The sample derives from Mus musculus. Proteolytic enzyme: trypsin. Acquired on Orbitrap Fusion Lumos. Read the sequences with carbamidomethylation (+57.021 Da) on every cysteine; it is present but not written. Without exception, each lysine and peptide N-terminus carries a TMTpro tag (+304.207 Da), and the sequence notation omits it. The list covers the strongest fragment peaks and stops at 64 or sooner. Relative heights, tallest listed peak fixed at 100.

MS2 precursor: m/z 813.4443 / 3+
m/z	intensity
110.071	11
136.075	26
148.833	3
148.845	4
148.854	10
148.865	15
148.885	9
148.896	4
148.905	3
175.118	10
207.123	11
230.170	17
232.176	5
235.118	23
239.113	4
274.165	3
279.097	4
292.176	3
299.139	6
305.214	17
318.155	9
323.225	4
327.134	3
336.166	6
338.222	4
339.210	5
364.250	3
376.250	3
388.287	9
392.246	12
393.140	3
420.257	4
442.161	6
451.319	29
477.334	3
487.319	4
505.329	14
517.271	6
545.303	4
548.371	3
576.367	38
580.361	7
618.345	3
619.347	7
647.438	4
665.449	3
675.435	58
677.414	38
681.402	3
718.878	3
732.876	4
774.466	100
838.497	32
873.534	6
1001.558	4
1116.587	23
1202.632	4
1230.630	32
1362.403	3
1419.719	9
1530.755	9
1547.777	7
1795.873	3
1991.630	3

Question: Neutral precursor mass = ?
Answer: That works out to 2437.311 Da: (m/z − 1.00728) × 3.

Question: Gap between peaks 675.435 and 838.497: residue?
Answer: Here the gap is 163.062, a match for tyrosine (Y) with its residue mass of 163.063.

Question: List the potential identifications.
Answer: SIAVYYDNPHTVPPEK (99%)

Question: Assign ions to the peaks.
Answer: {"Imm-H": 110.071, "Imm-Y": 136.075, "int(PH-28)": 207.123, "int(PH)": 235.118, "int(HT)": 239.113, "int(YD)": 279.097, "int(YY-28)": 299.139, "cleaved tag": 305.214, "int(PHT-18)": 318.155, "int(YY)": 327.134, "int(PHT)": 336.166, "y3(2+)": 339.210, "a1": 364.250, "b1": 392.246, "int(YDN)": 393.140, "int(YYD)": 442.161, "y1": 451.319, "a2": 477.334, "b2-18": 487.319, "b2": 505.329, "a3": 548.371, "b3": 576.367, "y2": 580.361, "a4": 647.438, "b4": 675.435, "y3": 677.414, "b10(2+)": 732.876, "y4": 774.466, "b5": 838.497, "y5": 873.534, "b6": 1001.558, "b7": 1116.587, "a8": 1202.632, "b8": 1230.630, "b11-18": 1547.777}

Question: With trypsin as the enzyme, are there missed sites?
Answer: None present.